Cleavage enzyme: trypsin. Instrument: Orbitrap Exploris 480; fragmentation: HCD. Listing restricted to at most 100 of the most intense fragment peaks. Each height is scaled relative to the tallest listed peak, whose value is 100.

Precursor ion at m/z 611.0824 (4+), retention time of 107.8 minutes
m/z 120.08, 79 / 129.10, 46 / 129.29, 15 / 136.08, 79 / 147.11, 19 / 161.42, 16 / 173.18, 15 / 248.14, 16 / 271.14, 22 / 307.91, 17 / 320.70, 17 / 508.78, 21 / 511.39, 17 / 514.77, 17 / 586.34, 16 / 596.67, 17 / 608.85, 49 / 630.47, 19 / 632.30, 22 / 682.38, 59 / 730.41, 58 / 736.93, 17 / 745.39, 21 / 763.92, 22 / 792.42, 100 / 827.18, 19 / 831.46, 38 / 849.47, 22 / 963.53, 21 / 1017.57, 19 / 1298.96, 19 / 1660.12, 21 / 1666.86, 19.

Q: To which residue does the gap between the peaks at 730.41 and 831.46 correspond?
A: They sit 101.05 apart, and that matches threonine (T) (residue mass 101.05).

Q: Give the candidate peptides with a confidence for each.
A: AAQFVDLLGYFSLK[+57.0215]TPQTEKK, probability 90%

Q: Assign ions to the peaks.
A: 120.08 (immonium F) | 129.10 (y1-18) | 136.08 (immonium Y) | 147.11 (y1) | 271.14 (b3) | 508.78 (y8^2) | 608.85 (y10^2) | 632.30 (b6) | 682.38 (y11^2) | 730.41 (y6) | 745.39 (b7) | 763.92 (y12^2) | 792.42 (y13^2) | 831.46 (y7)

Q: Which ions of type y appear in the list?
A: y1, y6, y7, y8, y10, y11, y12 and y13.